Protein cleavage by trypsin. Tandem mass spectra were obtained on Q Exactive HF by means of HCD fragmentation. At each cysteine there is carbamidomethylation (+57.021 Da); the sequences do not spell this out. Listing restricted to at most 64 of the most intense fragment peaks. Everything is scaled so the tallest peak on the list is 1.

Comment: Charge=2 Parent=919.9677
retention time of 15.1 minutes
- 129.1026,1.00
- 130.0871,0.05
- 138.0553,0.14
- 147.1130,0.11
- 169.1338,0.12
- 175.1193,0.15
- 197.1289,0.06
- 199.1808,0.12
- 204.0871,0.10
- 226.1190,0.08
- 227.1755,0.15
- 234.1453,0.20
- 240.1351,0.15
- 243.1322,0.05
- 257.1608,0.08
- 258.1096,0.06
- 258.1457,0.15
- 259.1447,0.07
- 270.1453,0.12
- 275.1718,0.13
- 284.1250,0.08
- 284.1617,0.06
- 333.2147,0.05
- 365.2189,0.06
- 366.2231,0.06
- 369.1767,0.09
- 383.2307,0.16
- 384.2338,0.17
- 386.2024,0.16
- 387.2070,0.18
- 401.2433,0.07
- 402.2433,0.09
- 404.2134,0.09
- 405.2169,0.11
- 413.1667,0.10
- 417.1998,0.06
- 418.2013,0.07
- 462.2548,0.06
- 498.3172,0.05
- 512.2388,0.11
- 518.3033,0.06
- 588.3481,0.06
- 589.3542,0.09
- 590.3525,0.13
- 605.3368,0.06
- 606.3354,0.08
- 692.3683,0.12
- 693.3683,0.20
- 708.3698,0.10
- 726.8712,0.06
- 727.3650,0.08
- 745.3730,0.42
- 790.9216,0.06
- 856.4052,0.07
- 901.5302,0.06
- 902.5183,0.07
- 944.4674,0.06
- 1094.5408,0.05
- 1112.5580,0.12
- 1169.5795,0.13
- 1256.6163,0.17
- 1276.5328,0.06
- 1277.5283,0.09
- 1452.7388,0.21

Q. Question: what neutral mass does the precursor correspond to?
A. By the relation M = (m/z − 1.00728) × 2, M is 1837.921 Da.

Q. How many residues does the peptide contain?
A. Residues: 18.

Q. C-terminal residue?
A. Lysine, written K.

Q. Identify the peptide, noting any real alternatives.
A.
  EEKPVSGPAAQPADEVSK, probability 99%

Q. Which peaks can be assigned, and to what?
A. 129.1026 y1-H2O, 745.3730 y7, 1452.7388 y15, 234.1453 y2, 1256.6163 y13, 240.1351 int PAA, 1169.5795 y12, 1112.5580 y11, 512.2388 int PADEV, 147.1130 y1, 413.1667 int PADE, 369.1767 b3-H2O, 727.3650 b7, 226.1190 int GPA, 284.1250 int PAD, 856.4052 y8-NH3, 462.2548 y4, 944.4674 y9, 790.9216 y16^2, 726.8712 y15^2, 284.1617 int PVS, 130.0871 y1-NH3, 333.2147 y3, 1094.5408 b11